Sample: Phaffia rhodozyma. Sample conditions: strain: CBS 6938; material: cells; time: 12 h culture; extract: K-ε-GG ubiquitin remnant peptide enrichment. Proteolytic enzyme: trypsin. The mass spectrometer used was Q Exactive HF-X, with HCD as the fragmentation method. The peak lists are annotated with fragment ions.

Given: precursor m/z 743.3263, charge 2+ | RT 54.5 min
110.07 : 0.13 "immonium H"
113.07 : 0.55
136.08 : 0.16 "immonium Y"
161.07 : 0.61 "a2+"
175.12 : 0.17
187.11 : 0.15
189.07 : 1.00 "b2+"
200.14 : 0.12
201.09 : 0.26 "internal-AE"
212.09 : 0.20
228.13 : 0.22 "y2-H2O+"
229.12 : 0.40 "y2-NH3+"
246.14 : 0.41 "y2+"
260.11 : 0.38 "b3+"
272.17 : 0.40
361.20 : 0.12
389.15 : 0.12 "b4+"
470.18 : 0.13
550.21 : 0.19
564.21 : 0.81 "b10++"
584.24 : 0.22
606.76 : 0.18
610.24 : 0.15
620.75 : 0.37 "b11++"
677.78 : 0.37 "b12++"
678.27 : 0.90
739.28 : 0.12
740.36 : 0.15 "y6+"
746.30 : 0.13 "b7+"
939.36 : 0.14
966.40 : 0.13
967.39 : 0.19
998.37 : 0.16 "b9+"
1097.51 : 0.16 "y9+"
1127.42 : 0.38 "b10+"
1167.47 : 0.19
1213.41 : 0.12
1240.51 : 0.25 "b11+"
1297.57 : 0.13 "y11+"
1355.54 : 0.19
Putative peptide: GMAEGYHHDELNL, confident
Elemental formula: C63H92N18O22S; Precursor mass error: +1.8 ppm; Share of listed intensity explained: 59%; Bond coverage: 8 of 12; Measured neutral mass: 1484.638 Da; Order taken from the database: G1-M2, G5-H7, H8-D9